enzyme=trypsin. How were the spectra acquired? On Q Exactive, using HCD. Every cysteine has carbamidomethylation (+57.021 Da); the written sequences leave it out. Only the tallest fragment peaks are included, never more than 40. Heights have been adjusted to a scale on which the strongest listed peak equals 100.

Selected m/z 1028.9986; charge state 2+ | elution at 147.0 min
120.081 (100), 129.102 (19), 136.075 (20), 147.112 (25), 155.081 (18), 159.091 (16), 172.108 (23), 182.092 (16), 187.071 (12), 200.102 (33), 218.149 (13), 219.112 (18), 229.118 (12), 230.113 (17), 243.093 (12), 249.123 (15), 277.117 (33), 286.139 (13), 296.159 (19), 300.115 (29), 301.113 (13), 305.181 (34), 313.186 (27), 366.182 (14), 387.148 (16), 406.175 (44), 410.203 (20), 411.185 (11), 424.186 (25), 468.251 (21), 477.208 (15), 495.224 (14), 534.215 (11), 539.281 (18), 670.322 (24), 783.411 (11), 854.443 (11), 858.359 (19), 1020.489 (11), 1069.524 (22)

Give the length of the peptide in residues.
Its length is 19 residues.

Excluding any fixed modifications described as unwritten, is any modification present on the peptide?
No, there is none to report.

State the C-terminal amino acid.
The residue is lysine (K).

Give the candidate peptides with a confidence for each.
- QALDGENFINTAIMAYSAK, probability 0.99

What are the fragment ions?
147.112 [y1], 218.149 [y2], 305.181 [y3], 539.281 [y5], 670.322 [y6], 783.411 [y7], 854.443 [y8], 1069.524 [y10], 200.102 [b2], 313.186 [b3], 129.102 [y1-H2O], 182.092 [b2-H2O], 296.159 [b3-NH3], 410.203 [b4-H2O], 411.185 [b4-NH3], 858.359 [b8-NH3], 172.108 [a2], 1020.489 [precursor-NH3^2], 187.071 [internal-GE], 229.118 [internal-LD], 286.139 [internal-LDG], 301.113 [internal-GEN], 120.081 [immonium F], 136.075 [immonium Y]

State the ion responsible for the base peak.
Peak at m/z 120.081, assigned immonium F: the immonium ion of phenylalanine.